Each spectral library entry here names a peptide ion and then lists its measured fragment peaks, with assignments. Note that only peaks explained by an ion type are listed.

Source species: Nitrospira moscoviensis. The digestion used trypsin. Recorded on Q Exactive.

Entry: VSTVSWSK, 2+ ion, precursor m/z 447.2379
72.081|100 (Imm-V)
74.060|5 (Imm-T)
84.081|4 (Imm-K-NH3)
129.102|6 (y1-H2O)
130.086|3 (y1-NH3)
147.112|6 (y1)
159.091|6 (Imm-W)
159.112|17 (a2)
169.096|3 (b2-H2O)
171.076|1 (int(ST-H2O))
173.128|6 (int(TV-CO))
187.107|10 (b2)
189.086|1 (int(ST))
201.122|3 (int(TV))
216.133|2 (y2-H2O)
234.144|12 (y2)
246.123|2 (int(SW-CO))
270.143|6 (b3-H2O)
274.117|4 (int(SW))
288.154|2 (b3)
345.183|2 (y6-H2O^2)
375.187|1 (int(STVS))
420.221|5 (y3)
489.241|1 (y4-H2O)
507.254|13 (y4)
606.321|4 (y5)
707.370|6 (y6)
794.401|5 (y7)
P(correct): 0.99

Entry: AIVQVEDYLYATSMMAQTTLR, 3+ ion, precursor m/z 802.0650
175.118|43 (y1)
185.128|62 (b2)
200.139|34 (int(VQ-CO))
215.137|8 (int(TL))
228.133|70 (int(VQ))
245.075|10 (int(ED))
249.158|7 (int(YL-CO))
277.153|10 (int(YL))
284.195|19 (b3)
288.202|13 (y2)
327.200|8 (int(VQV))
357.175|9 (int(QVE))
389.250|17 (y3)
392.180|9 (int(DYL))
408.138|11 (int(EDY))
412.254|17 (b4)
472.201|9 (int(QVED))
490.297|30 (y4)
511.323|11 (b5)
618.354|43 (y5)
689.392|90 (y6)
755.387|10 (b7)
820.430|100 (y7)
918.451|34 (b8)
951.470|49 (y8)
1031.534|32 (b9)
1038.504|55 (y9)
1139.546|44 (y10)
1192.576|11 (y11-H2O)
1210.589|28 (y11)
1373.650|15 (y12)
P(correct): 0.99